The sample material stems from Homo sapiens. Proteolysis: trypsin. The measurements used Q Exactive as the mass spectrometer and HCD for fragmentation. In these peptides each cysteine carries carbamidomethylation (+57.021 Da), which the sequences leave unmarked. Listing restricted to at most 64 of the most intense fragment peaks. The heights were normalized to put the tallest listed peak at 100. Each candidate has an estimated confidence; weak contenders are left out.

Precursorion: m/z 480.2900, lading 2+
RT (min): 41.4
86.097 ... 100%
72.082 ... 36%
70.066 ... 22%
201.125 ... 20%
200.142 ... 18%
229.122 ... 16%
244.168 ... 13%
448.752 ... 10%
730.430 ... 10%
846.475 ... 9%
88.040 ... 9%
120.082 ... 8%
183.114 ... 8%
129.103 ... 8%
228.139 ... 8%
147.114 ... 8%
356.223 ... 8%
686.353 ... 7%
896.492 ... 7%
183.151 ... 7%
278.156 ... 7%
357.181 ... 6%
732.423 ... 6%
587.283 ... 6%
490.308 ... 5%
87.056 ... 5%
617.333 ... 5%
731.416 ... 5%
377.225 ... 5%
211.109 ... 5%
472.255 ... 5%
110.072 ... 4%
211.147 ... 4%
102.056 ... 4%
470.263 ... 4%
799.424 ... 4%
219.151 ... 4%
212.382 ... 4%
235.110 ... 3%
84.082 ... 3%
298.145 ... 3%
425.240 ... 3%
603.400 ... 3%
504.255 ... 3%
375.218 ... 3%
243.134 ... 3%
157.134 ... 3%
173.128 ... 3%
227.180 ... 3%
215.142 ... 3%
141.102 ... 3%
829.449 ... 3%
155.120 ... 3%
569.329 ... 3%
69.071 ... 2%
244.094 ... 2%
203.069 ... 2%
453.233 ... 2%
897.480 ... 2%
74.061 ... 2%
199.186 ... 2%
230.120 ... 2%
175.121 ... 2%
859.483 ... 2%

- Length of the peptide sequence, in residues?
  Number of residues: 8.

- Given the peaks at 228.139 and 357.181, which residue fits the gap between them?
  The residue mass of glutamate (E) is 129.043, which matches the gap of 129.042.

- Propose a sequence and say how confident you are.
  INEILVMK
Confidence: 99%

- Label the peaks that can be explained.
  72.082 [V immonium]; 84.082 [K-NH3 immonium]; 86.097 [L/I immonium]; 87.056 [N immonium]; 102.056 [E immonium]; 129.103 [y1-H2O]; 147.114 [y1]; 200.142 [a2]; 211.109 [b2-NH3]; 215.142 [internal-EI-CO]; 228.139 [b2]; 243.134 [internal-EI]; 244.094 [internal-NE]; 278.156 [y2]; 356.223 [internal-EIL]; 357.181 [b3]; 377.225 [y3]; 453.233 [b4-NH3]; 470.263 [b4]; 490.308 [y4]; 603.400 [y5]; 732.423 [y6]; 829.449 [y7-NH3]; 846.475 [y7]

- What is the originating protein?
  Serine/threonine-protein kinase PAK 2 (PAK2, Q13177), residues 292 to 299.